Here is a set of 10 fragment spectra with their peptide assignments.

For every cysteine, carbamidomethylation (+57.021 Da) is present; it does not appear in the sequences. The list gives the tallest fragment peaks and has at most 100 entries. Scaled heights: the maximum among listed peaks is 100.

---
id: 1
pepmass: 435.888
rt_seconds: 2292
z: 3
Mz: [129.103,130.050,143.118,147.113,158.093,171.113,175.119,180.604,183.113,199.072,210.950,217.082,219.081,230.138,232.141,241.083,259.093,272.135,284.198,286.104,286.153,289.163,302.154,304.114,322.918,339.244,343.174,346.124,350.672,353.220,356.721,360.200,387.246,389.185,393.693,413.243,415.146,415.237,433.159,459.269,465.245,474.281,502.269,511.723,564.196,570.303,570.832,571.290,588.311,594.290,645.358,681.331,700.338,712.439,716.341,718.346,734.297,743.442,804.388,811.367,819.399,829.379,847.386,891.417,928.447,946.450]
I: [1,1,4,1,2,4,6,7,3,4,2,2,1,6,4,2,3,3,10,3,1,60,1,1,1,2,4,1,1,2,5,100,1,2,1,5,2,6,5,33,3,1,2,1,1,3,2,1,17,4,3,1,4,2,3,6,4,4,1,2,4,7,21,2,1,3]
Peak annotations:
  175.119 y1
  232.141 y2
  289.163 y3
  360.200 y4
  180.604 y4²⁺
  459.269 y5
  230.138 y5²⁺
  588.311 y6
  804.388 y8
  891.417 y9
  171.113 b2
  284.198 b3
  415.237 b4
  502.269 b5
  718.346 b7
  847.386 b8
  946.450 b9
  158.093 y1-NH3
  272.135 y3-NH3
  343.174 y4-NH3
  570.303 y6-H2O
  393.693 y8-H2O²⁺
  571.290 b6-H2O
  700.338 b7-H2O
  829.379 b8-H2O
  928.447 b9-H2O
  143.118 a2
  387.246 a4
  199.072 internal SE-H2O
  217.082 internal SE
  219.081 internal MS
  241.083 internal EE-H2O
  259.093 internal EE
  286.104 internal SSE-H2O
  302.154 internal GIM
  304.114 internal SSE
  346.124 internal SEE
  389.185 internal GIMS
  433.159 internal SSEE
First choice: LGIMSSEEVAGGR 99%
Modifications: none | From protein: Ameloblastin (AMBN, Q9NP70) | Location: 257-269 | Species: Homo sapiens | Order not shown by the fragments: L1-G2, S6-E7

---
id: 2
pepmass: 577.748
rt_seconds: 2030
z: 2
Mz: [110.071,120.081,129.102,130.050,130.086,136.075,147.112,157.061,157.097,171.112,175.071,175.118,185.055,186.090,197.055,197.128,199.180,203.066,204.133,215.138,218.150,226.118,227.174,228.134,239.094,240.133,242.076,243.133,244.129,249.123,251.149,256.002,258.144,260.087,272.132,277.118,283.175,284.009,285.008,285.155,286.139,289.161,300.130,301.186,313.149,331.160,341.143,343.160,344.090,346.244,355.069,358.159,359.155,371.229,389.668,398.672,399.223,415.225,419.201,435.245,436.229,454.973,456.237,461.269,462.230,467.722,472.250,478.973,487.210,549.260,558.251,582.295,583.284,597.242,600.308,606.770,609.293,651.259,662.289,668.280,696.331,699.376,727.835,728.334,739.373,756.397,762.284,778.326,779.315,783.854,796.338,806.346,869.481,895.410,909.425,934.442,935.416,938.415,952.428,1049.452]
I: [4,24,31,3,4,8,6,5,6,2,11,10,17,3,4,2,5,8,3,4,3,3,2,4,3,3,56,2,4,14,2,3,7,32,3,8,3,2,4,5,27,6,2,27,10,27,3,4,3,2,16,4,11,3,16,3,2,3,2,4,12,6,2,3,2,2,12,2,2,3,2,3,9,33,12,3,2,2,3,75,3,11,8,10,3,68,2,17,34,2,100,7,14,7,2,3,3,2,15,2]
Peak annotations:
  175.118 y1
  597.242 y4
  668.280 y5
  796.338 y6
  398.672 y6²⁺
  895.410 y7
  952.428 y8
  203.066 b2
  260.087 b3
  359.155 b4
  487.210 b5
  558.251 b6
  272.132 y2-H2O
  419.201 y3-H2O
  651.259 y5-NH3
  779.315 y6-NH3
  185.055 b2-H2O
  242.076 b3-H2O
  341.143 b4-H2O
  175.071 a2
  331.160 a4
  129.102 internal GV-CO
  157.097 internal GV
  226.118 internal SGV-H2O
  228.134 internal VQ
  244.129 internal SGV
  285.155 internal GVQ
  120.081 imm. F
First choice: DSGVQACFN[+0.9840]R 99%
Modifications: deamidation on N9 | From protein: Guanine nucleotide-binding protein G(i) subunit alpha-1 (GNAI1, P63096) | Location: 133-142 | Species: Homo sapiens | Order not shown by the fragments: D1-S2, C7-N9

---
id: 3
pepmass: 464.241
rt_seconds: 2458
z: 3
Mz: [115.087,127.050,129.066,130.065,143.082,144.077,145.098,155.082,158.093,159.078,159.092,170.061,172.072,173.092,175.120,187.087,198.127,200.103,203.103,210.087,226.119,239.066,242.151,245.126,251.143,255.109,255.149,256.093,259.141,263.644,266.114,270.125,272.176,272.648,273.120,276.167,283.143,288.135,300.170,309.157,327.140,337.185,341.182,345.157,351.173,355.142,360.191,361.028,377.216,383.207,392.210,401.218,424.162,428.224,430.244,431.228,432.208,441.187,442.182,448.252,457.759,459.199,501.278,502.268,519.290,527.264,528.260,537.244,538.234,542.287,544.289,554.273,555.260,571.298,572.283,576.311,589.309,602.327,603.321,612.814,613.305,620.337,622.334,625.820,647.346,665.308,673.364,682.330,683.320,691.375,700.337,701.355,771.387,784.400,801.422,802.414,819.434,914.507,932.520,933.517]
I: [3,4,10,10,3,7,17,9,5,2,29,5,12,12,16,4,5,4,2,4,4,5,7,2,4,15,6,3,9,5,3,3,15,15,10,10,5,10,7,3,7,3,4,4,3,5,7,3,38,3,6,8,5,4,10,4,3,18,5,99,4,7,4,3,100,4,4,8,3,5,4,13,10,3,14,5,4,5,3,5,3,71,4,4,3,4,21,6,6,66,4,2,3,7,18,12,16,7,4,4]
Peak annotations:
  175.120 y1
  276.167 y2
  377.216 y3
  448.252 y4
  519.290 y5
  620.337 y6
  691.375 y7
  819.434 y8
  932.520 y9
  172.072 b2
  273.120 b3
  459.199 b4
  572.283 b5
  700.337 b6
  771.387 b7
  158.093 y1-NH3
  259.141 y2-NH3
  360.191 y3-NH3
  430.244 y4-H2O
  431.228 y4-NH3
  501.278 y5-H2O
  502.268 y5-NH3
  251.143 y5-H2O²⁺
  602.327 y6-H2O
  673.364 y7-H2O
  337.185 y7-H2O²⁺
  801.422 y8-H2O
  802.414 y8-NH3
  401.218 y8-H2O²⁺
  914.507 y9-H2O
  457.759 y9-H2O²⁺
  255.109 b3-H2O
  256.093 b3-NH3
  441.187 b4-H2O
  554.273 b5-H2O
  555.260 b5-NH3
  682.330 b6-H2O
  683.320 b6-NH3
  144.077 a2
  245.126 a3
  544.289 a5
  115.087 internal AA-CO
  143.082 internal AA
  145.098 internal AT-CO
  155.082 internal AT-H2O
  159.078 internal GT
  173.092 internal AT
  200.103 internal QA
  203.103 internal TT
  242.151 internal LQ
  270.125 internal TW-H2O
  272.176 internal WL-CO
  288.135 internal TW
  300.170 internal WL
  345.157 internal GTW
  159.092 imm. W
  933.517 y9 isotope
First choice: NGTWLQATAATTR 99%
Modifications: none | From protein: Diphthine methyltransferase (DPH7, Q9BTV6) | Location: 406-418 | Species: Homo sapiens | Order not shown by the fragments: N1-G2

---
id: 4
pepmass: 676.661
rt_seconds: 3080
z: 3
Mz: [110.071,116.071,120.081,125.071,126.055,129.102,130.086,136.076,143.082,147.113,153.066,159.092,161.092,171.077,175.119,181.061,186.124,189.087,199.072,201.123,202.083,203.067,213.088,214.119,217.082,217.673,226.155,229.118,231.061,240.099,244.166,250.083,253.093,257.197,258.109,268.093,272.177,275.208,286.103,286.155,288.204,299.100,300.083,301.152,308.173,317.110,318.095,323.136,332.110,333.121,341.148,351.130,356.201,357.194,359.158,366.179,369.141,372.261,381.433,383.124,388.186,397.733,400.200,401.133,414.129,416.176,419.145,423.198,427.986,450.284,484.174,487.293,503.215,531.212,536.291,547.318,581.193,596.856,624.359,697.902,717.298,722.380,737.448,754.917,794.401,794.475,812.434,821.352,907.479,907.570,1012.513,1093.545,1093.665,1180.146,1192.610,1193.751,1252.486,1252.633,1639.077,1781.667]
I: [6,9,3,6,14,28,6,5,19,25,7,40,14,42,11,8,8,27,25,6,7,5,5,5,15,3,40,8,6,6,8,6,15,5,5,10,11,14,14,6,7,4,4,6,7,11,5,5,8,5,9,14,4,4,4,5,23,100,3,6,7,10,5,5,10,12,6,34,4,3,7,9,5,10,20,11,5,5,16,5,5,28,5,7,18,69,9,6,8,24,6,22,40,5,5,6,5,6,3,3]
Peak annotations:
  147.113 y1
  275.208 y2
  372.261 y3
  487.293 y4
  397.733 y7²⁺
  547.318 y9²⁺
  596.856 y10²⁺
  217.082 b2
  129.102 y1-H2O
  130.086 y1-NH3
  257.197 y2-H2O
  199.072 b2-H2O
  286.103 b3-H2O
  189.087 a2
  299.100 internal DSN-H2O
  300.083 internal DDS-H2O
  301.152 internal SNV
  308.173 internal GLH
  317.110 internal DSN
  318.095 internal DDS
  332.110 internal TDD
  357.194 internal WIG
  366.179 internal LHD
  400.200 internal NVW
  416.176 internal DSNV
  419.145 internal STDD
  423.198 internal GLHD
  110.071 imm. H
  159.092 imm. W
First choice: ESSTDDSNVWIGLHDPKK 90%
Modifications: none | From protein: Lithostathine-1-beta (REG1B, P48304) | Location: 90-107 | Species: Homo sapiens | Order not shown by the fragments: E1-S2, S3-N8, W10-I11, G12-H14

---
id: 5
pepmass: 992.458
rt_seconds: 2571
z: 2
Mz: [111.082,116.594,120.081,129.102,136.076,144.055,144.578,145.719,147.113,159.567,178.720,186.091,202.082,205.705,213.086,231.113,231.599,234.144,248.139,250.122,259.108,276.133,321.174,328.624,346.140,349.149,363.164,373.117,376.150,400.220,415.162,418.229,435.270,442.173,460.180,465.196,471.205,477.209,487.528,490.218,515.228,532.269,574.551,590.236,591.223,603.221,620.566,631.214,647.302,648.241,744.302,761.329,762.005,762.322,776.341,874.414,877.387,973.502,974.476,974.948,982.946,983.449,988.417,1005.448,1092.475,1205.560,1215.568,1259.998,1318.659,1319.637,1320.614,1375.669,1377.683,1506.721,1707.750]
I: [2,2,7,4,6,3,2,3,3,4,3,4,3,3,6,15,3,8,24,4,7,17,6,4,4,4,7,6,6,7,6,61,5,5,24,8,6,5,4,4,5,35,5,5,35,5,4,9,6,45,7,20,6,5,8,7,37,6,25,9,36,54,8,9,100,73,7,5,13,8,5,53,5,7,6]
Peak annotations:
  147.113 y1
  234.144 y2
  321.174 y3
  418.229 y4
  532.269 y5
  647.302 y6
  776.341 y7
  877.387 y8
  1005.448 y9
  1092.475 y10
  1205.560 y11
  1318.659 y12
  1375.669 y13
  1506.721 y14
  276.133 b2
  363.164 b3
  477.209 b4
  129.102 y1-H2O
  400.220 y4-H2O
  988.417 y9-NH3
  259.108 b2-NH3
  346.140 b3-NH3
  460.180 b4-NH3
  590.236 b5-H2O
  591.223 b5-NH3
  648.241 b6-NH3
  761.329 b7-NH3
  874.414 b8-NH3
  248.139 a2
  982.946 precursor-H2O²⁺
  983.449 precursor-NH3²⁺
  202.082 internal SN
  349.149 internal FSN
  120.081 imm. F
First choice: QFSNMGLLSQTEDNPSSK as its M+1 isotope 90%
Modifications: none | From protein: Trinucleotide repeat-containing gene 6B protein (TNRC6B, Q9UPQ9) | Location: 1065-1082 | Species: Homo sapiens | Order not shown by the fragments: Q1-F2

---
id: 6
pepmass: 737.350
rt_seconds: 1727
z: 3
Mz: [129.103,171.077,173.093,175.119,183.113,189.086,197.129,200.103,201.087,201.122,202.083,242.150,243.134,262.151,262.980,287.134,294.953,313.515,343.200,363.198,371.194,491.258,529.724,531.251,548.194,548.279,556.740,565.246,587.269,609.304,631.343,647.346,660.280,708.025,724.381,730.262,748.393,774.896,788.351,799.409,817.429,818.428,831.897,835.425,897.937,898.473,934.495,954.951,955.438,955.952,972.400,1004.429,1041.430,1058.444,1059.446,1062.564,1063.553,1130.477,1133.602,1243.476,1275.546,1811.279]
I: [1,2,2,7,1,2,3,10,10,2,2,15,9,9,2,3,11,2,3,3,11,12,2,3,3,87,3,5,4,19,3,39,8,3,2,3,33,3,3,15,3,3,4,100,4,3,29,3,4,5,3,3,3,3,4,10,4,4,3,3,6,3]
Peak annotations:
  175.119 y1
  262.151 y2
  363.198 y3
  491.258 y4
  548.279 y5
  647.346 y6
  748.393 y7
  835.425 y8
  934.495 y9
  1062.564 y10
  1133.602 y11
  242.150 b3
  371.194 b4
  587.269 b6
  788.351 b8
  1275.546 b13
  531.251 y5-NH3
  972.400 b10-NH3
  1058.444 b11-H2O
  343.200 a4
  171.077 internal ST-H2O
  183.113 internal TV-H2O
  189.086 internal ST
  200.103 internal AQ
  201.122 internal TV
  202.083 internal NS
  243.134 internal LE
  287.134 internal SAQ
  1059.446 b11-H2O isotope
First choice: GALETDNSNSSAQVSTVGQTSR as its M+1 isotope 90%
Modifications: none | From protein: Trinucleotide repeat-containing gene 6B protein (TNRC6B, Q9UPQ9) | Location: 323-344 | Species: Homo sapiens | Order not shown by the fragments: G1-L3, T5-D6, N7-S8, N9-S11

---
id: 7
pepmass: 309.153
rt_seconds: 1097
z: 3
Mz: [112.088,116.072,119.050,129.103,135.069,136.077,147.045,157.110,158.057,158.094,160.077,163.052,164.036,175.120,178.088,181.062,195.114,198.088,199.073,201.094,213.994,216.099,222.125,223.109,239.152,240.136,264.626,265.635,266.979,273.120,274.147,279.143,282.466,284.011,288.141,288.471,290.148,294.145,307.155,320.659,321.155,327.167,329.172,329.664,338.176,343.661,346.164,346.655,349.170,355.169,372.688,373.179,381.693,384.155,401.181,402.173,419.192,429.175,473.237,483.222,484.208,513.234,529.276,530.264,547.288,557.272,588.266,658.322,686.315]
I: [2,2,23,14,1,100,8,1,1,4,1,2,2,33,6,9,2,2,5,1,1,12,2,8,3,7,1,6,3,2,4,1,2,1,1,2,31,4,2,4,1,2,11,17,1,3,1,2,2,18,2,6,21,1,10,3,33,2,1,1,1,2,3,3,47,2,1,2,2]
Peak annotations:
  175.120 y1
  290.148 y2
  419.192 y3
  547.288 y4
  274.147 y4²⁺
  338.176 y5²⁺
  381.693 y6²⁺
  157.110 y1-H2O
  158.094 y1-NH3
  273.120 y2-NH3
  401.181 y3-H2O
  201.094 y3-H2O²⁺
  529.276 y4-H2O
  530.264 y4-NH3
  265.635 y4-NH3²⁺
  658.322 y5-NH3
  329.172 y5-H2O²⁺
  329.664 y5-NH3²⁺
  372.688 y6-H2O²⁺
  373.179 y6-NH3²⁺
  223.109 a2
  198.088 internal SQ-H2O
  216.099 internal SQ
  473.237 internal SQKE
  112.088 imm. R-NH3
  136.077 imm. Y
First choice: YSQKEDR 99%
Modifications: none | From protein: Tropomyosin alpha-1 chain (TPM1, P09493) | Location: 214-220 | Species: Homo sapiens | Order not shown by the fragments: none

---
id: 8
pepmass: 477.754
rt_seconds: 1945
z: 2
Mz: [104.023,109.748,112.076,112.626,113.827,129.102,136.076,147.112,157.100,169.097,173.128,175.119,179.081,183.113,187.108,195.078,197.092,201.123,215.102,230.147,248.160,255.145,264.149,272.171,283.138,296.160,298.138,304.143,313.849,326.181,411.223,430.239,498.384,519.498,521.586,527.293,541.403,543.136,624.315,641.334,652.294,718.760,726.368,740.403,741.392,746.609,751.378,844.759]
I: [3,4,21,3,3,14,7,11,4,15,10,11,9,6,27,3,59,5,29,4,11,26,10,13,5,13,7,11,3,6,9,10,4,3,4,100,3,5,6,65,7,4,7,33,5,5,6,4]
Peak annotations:
  175.119 y1
  272.171 y2
  430.239 y4
  527.293 y5
  264.149 y5²⁺
  641.334 y6
  740.403 y7
  215.102 b2
  255.145 y2-NH3
  326.181 y3-NH3
  197.092 b2-H2O
  296.160 b3-H2O
  187.108 a2
  169.097 internal AP
  173.128 internal TV-CO
  183.113 internal TV-H2O
  201.123 internal TV
First choice: [+42.0106]-ATVNPSAPR 99%
Modifications: acetylation on the N-terminus | From protein: Monocyte differentiation antigen CD14 (CD14, P08571) | Location: 263-271 | Species: Homo sapiens | Order not shown by the fragments: A1-T2, S6-A7

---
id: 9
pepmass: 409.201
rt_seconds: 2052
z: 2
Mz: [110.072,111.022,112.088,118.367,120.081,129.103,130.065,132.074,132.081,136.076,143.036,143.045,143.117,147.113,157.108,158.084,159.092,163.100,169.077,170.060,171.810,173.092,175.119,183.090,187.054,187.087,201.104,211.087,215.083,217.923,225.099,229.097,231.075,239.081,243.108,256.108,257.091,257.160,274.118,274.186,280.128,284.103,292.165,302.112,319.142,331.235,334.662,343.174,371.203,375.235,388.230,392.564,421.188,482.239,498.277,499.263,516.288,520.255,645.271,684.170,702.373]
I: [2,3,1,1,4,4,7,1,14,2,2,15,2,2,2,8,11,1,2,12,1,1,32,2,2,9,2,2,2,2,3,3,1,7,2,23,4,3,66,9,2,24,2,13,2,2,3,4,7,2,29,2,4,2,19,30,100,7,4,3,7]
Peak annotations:
  175.119 y1
  274.186 y2
  388.230 y3
  516.288 y4
  702.373 y5
  302.112 b2
  157.108 y1-H2O
  257.160 y2-NH3
  371.203 y3-NH3
  498.277 y4-H2O
  499.263 y4-NH3
  343.174 y5-NH3²⁺
  284.103 b2-H2O
  274.118 a2
  243.108 internal QN
  112.088 imm. R-NH3
  159.092 imm. W
First choice: N[+0.9840]WQNVR 99%
Modifications: deamidation on N1 | From protein: Large ribosomal subunit protein uL1 (RPL10A, P62906) | Location: 197-202 | Species: Homo sapiens | Order not shown by the fragments: none

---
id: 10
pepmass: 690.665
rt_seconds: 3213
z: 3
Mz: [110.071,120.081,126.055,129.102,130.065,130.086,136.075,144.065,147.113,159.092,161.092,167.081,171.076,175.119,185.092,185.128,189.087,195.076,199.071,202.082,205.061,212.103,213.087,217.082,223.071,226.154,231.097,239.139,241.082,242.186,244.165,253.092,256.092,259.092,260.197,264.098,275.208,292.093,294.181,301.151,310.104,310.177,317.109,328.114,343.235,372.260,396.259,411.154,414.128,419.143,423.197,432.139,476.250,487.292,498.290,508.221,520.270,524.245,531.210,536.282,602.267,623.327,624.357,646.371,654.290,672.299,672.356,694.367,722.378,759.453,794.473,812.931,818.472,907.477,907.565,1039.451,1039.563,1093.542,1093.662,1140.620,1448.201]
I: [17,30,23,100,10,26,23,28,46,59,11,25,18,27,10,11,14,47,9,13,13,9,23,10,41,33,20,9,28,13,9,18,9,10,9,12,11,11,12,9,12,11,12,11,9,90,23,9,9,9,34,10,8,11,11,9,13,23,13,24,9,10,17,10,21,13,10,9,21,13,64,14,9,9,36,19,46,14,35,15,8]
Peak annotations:
  147.113 y1
  275.208 y2
  372.260 y3
  487.292 y4
  259.092 b2
  129.102 y1-H2O
  130.086 y1-NH3
  241.082 b2-H2O
  328.114 b3-H2O
  144.065 a1
  231.097 a2
  301.151 internal SNV
  317.109 internal DSN
  419.143 internal STDD
  423.197 internal GLHD
  432.139 internal DDSN
  110.071 imm. H
  159.092 imm. W
First choice: [+42.0106]-ESSTDDSNVWIGLHDPKK 90%
Modifications: acetylation on the N-terminus | From protein: Lithostathine-1-beta (REG1B, P48304) | Location: 90-107 | Species: Homo sapiens | Order not shown by the fragments: E1-S2, S3-H14

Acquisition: The sample material stems from Homo sapiens. The digestion used trypsin. Peptide fragmentation: HCD.